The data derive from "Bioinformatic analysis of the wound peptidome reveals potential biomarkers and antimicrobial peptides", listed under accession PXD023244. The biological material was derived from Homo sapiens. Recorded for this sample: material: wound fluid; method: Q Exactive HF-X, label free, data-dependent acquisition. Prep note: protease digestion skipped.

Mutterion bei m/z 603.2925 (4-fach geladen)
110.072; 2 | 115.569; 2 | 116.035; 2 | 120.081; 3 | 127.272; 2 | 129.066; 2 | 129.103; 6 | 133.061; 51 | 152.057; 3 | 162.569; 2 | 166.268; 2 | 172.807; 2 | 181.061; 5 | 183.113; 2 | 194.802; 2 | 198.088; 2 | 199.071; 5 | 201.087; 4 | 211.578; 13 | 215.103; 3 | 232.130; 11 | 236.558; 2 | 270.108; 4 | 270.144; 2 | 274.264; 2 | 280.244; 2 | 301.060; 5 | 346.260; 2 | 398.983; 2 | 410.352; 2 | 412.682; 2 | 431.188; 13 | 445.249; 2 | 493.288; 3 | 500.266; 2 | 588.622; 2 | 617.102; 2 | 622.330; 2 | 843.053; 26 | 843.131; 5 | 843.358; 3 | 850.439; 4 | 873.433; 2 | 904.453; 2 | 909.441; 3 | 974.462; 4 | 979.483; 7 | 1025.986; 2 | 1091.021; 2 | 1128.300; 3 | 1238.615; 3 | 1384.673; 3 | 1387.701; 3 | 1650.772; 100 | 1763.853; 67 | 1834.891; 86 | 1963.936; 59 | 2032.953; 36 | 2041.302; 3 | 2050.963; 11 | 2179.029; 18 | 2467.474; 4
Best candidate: KVQHELDEAEERADIAESQVN
ID confidence: 99%
Modified residues: none | Matched intensity: 75% | Backbone bonds with an ion: 11 of 20 | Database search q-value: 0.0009 | Observed mass: 2409.141 Da | Order taken from the database: K1-H4, L6-D7, A9-D14
Fragment annotation:
- 133.061: y1
- 232.130: y2
- 493.288: b4
- 622.330: b5
- 850.439: b7
- 979.483: b8
- 1650.772: b14
- 1763.853: b15
- 588.622: b15^3
- 1834.891: b16
- 1963.936: b17
- 2050.963: b18
- 1025.986: b18^2
- 2179.029: b19
- 116.035: y1-17
- 215.103: y2-17
- 873.433: b15-18^2
- 909.441: b16-17^2
- 2032.953: b18-18
- 201.087: int. EA
- 110.072: Imm-H